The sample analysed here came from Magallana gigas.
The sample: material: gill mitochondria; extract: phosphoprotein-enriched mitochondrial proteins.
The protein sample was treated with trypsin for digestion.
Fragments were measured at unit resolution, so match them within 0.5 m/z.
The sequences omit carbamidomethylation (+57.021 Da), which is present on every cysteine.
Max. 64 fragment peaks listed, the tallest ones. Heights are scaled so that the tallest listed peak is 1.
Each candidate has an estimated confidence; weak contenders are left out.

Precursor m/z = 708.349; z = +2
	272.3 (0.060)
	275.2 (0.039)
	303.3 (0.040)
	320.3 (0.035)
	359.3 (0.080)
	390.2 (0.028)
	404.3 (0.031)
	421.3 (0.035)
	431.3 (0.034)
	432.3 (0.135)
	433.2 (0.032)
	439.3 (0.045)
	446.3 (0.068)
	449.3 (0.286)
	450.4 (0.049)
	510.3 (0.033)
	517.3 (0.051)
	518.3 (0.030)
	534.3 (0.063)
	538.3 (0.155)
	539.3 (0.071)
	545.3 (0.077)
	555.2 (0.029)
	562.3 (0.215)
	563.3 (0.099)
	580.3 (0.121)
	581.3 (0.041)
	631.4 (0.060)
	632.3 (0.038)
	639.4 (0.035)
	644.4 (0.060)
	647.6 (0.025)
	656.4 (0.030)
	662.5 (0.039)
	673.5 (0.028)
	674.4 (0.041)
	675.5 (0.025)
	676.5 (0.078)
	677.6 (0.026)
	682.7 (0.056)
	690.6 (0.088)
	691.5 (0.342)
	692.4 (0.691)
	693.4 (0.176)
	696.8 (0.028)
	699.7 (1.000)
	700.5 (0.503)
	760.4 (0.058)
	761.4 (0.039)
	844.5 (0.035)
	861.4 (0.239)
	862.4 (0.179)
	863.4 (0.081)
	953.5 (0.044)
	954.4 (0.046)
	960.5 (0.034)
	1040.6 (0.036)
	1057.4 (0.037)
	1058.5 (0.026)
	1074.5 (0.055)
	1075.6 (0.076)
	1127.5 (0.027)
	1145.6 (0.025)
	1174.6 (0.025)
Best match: QNVNVTENASSPR
Confidence: 99%
Calculated monoisotopic mass: 1414.6801 Da | Matched intensity: 36% | Bond coverage: 10 of 12 | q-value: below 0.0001
Ions assigned: y2 = 272.3, y3 = 359.3, y8 2+ = 431.3, b4-NH3 = 439.3, y4 = 446.3, y5 = 517.3, b5-NH3 = 538.3, b5-NH3 isotope = 539.3, b5 = 555.2, y6 = 631.4, b6-NH3 = 639.4, y12 2+ = 644.4, b6 = 656.4, prec-H2O 2+ = 699.7, y7 = 760.4, y8-NH3 = 844.5, y8 = 861.4, b9-NH3 = 953.5, y9 = 960.5, b10-NH3 = 1040.6, y10 = 1074.5, b11-NH3 = 1127.5